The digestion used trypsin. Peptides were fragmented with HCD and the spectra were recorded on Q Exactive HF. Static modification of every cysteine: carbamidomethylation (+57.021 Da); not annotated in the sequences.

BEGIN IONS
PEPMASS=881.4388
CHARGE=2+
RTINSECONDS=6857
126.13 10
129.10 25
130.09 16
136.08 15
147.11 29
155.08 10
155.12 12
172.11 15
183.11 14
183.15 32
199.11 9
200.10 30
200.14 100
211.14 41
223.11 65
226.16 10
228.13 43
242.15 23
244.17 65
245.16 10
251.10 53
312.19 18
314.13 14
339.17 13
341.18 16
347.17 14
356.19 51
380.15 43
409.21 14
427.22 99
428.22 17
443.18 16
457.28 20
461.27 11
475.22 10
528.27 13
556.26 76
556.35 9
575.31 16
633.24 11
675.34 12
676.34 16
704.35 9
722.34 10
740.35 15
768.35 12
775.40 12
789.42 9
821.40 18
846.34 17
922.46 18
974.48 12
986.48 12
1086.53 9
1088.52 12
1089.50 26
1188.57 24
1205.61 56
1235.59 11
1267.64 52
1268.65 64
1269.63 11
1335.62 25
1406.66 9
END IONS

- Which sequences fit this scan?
  NIQAFVDSTDDVNVPK
Estimated confidence: 99%

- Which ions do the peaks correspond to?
  a2	200.14
b4	427.22
y2	244.17
b3	356.19
b2	228.13
y1	147.11
y10	1089.50
y1-18	129.10
y12	1335.62
y11	1188.57
y4	457.28
y1-17	130.09
int. QAF	347.17
b3-17	339.17
y9	974.48
y2-18	226.16
y13	1406.66
y5	556.35

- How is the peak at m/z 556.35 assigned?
  That's y5 at m/z 556.35, in other words the last 5 residues (VNVPK), charge 1+.

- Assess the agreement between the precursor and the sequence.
  Error in ppm: +2.8 (calculated m/z 881.4363).